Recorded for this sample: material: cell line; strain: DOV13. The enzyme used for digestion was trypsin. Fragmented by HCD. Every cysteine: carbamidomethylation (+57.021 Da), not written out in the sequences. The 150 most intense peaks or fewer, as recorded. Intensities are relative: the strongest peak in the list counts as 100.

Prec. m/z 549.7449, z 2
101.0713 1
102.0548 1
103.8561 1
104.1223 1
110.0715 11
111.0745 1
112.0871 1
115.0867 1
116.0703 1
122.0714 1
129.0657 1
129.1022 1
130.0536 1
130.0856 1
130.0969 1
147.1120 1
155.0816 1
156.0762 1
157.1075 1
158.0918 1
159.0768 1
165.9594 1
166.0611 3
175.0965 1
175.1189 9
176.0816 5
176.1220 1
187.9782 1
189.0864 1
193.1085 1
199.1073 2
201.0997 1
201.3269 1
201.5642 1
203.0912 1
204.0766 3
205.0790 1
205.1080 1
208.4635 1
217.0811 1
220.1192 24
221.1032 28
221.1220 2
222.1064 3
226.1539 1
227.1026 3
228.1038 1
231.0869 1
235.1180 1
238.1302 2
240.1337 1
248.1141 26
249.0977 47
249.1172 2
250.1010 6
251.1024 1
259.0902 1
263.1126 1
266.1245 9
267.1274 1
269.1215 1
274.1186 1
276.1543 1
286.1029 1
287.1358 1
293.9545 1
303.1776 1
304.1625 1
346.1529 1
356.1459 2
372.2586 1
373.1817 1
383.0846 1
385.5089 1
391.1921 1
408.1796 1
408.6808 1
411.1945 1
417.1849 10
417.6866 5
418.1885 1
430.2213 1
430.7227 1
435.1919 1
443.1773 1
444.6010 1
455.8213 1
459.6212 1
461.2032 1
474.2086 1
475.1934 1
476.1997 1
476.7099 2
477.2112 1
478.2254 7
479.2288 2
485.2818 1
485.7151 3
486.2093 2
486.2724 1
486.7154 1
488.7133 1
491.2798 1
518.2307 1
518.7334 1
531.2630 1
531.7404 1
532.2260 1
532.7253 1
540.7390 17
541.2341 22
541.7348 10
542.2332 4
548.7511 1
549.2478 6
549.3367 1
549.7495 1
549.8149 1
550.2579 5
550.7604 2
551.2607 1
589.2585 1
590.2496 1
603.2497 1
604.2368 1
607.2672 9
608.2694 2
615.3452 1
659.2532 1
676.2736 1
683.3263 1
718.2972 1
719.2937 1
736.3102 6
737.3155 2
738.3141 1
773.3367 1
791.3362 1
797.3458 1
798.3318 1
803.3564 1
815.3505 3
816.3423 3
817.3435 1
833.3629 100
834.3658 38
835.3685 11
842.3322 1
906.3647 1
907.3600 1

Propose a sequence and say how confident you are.
QHPEESSER
Reliability: very high

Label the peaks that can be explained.
833.3629 is y7 | 249.0977 is b2-NH3 | 834.3658 is y7 isotope | 248.1141 is b2-H2O | 541.2341 is p-NH3++ | 540.7390 is p-H2O++ | 110.0715 is imm. H | 835.3685 is y7 2nd isotope | 417.1849 is y7++ | 541.7348 is p-NH3++ isotope | 175.1189 is y1 | 266.1245 is b2 | 607.2672 is y5 | 478.2254 is y4 | 736.3102 is y6 | 250.1010 is b2-NH3 isotope | 417.6866 is y7++ isotope | 542.2332 is p-NH3++ 2nd isotope | 485.7151 is y8++ | 816.3423 is y7-NH3 | 227.1026 is PE internal | 815.3505 is y7-H2O | 608.2694 is y5 isotope | 249.1172 is b2-H2O isotope | 356.1459 is PEE internal | 199.1073 is PE-CO internal | 476.7099 is y8-H2O++ | 238.1302 is a2 | 737.3155 is y6 isotope | 479.2288 is y4 isotope | 112.0871 is imm. R-NH3 | 101.0713 is a1 | 477.2112 is y8-H2O++ isotope | 267.1274 is b2 isotope | 391.1921 is y3 | 158.0918 is y1-NH3 | 589.2585 is y5-H2O | 418.1885 is y7++ 2nd isotope | 443.1773 is PEES internal | 475.1934 is b4-NH3 | 718.2972 is y6-H2O | 817.3435 is y7-NH3 isotope | 235.1180 is HP internal | 408.1796 is y7-H2O++ | 604.2368 is b5-NH3 | 659.2532 is PEESSE internal | 738.3141 is y6 2nd isotope | 111.0745 is imm. H isotope | 408.6808 is y7-H2O++ isotope | 346.1529 is b3-NH3 | 176.1220 is y1 isotope | 251.1024 is b2-NH3 2nd isotope | 304.1625 is y2 | 461.2032 is y4-NH3 | 102.0548 is imm. E | 287.1358 is y2-NH3 | 907.3600 is b8-H2O isotope | 157.1075 is y1-H2O | 906.3647 is b8-H2O | 476.1997 is b4-NH3 isotope | 474.2086 is b4-H2O | 217.0811 is ES internal | 603.2497 is b5-H2O | 373.1817 is y3-H2O | 259.0902 is EE internal | 228.1038 is PE internal isotope | 189.0864 is ES-CO internal

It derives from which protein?
Tight junction protein 1 (TJP1, Q07157), residues 1118 to 1126.